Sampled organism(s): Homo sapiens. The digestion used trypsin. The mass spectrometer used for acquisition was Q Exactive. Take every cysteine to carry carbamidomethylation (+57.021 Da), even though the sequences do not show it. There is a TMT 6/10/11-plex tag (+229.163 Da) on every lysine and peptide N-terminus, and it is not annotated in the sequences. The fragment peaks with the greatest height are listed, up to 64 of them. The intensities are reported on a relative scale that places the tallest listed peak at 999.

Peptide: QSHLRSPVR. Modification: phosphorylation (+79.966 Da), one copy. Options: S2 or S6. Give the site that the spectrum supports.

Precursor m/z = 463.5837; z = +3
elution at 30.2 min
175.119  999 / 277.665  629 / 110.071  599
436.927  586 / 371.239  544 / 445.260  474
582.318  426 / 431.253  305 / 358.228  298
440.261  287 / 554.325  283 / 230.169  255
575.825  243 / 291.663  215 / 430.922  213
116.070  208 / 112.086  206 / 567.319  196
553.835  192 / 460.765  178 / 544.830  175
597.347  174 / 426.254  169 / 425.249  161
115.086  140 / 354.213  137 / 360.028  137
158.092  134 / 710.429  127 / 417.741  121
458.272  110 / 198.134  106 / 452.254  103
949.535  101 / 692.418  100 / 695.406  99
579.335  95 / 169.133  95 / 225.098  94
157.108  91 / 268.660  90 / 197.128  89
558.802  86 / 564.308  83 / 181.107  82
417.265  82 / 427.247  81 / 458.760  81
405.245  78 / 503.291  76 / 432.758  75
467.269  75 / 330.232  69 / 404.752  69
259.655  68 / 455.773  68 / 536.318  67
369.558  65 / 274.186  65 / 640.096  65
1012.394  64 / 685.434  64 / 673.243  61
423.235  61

Checked against b3++ at 291.663, b2 at 445.260 and b3 at 582.318: S6 fits, no fit for S2. The modified residue is S6: QSHLRS[+79.9663]PVR.

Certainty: secure, 99%
Annotation: 110.071 imm H | 112.086 imm R-NH3 | 157.108 y1-H2O | 158.092 y1-NH3 | 169.133 int(PV-CO) | 175.119 y1 | 197.128 int(PV) | 225.098 int(SH) | 230.169 intact tag | 274.186 y2 | 291.663 b3++ | 330.232 a1 | 354.213 y3-NH3 | 358.228 b1 | 371.239 y3 | 417.265 a2 | 417.741 b5-NH3++ | 426.254 b5++ | 427.247 b2-H2O | 430.922 parent-H3PO4+++ | 431.253 parent-H3PO4+++ 13C | 440.261 y4-H3PO4 | 445.260 b2 | 460.765 b6-H3PO4++ | 467.269 y8-H3PO4++ | 554.325 a3 | 564.308 b3-H2O | 582.318 b3 | 695.406 b4